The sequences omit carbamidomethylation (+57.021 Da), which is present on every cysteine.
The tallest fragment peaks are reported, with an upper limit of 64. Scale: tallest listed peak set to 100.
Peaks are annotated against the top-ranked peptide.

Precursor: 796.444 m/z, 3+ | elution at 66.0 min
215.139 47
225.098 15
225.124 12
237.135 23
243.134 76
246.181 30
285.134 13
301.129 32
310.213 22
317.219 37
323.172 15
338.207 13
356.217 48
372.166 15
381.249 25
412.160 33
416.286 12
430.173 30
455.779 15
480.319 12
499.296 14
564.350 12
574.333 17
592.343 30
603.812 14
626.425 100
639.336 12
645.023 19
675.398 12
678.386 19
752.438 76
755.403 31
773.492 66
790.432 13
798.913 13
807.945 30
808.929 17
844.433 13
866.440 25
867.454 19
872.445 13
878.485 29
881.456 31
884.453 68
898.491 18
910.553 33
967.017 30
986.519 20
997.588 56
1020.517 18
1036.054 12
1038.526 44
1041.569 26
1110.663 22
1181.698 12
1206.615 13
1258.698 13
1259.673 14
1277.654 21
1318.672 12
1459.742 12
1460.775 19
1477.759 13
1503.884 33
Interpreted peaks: 215.139 is a2, 225.098 is internal SH, 225.124 is b2-H2O, 237.135 is internal VH, 243.134 is b2, 246.181 is y2, 285.134 is internal HF, 301.129 is internal HY, 310.213 is internal PLV, 317.219 is y3, 323.172 is internal PGPA, 338.207 is b3-H2O, 356.217 is b3, 372.166 is internal SHF, 381.249 is internal PLVA, 412.160 is internal HYE-H2O, 416.286 is y4, 430.173 is internal HYE, 455.779 is y8(2+), 480.319 is internal PLVAV, 499.296 is y9(2+), 564.350 is a5, 574.333 is b5-H2O, 592.343 is b5, 603.812 is b11(2+), 626.425 is y6, 639.336 is b12(2+), 675.398 is y13(2+), 752.438 is y15(2+), 755.403 is b6, 773.492 is y7, 790.432 is p-H2O(3+), 798.913 is b15-H2O(2+), 807.945 is y16-H2O(2+), 866.440 is b7-H2O, 872.445 is b16-H2O(2+), 881.456 is b16(2+), 884.453 is b7, 898.491 is y17(2+), 910.553 is y8, 967.017 is y18(2+), 986.519 is b18(2+), 997.588 is y9, 1020.517 is b9-H2O, 1036.054 is b19(2+), 1038.526 is b9, 1110.663 is y10, 1181.698 is y11, 1206.615 is b11, 1277.654 is b12, 1459.742 is b14-H2O, 1477.759 is b14, 1503.884 is y15
Proposed peptide: ELLVHYEPGPAALSHFPLVAVK (confident)
Chemical formula: C114H175N27O29
Matched intensity: 88%
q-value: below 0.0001
Neutral mass: 2386.310 Da
Residues whose order the peaks leave open: E1-L2, P8-G9, P10-A11, P17-L18, V21-K22

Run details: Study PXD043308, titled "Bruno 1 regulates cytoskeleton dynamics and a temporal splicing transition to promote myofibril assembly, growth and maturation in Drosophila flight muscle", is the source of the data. Origin (species): Drosophila melanogaster. Sample conditions: material: flight muscle. Proteolysis was carried out with trypsin. Spectra from Q Exactive HF, fragmentation method HCD.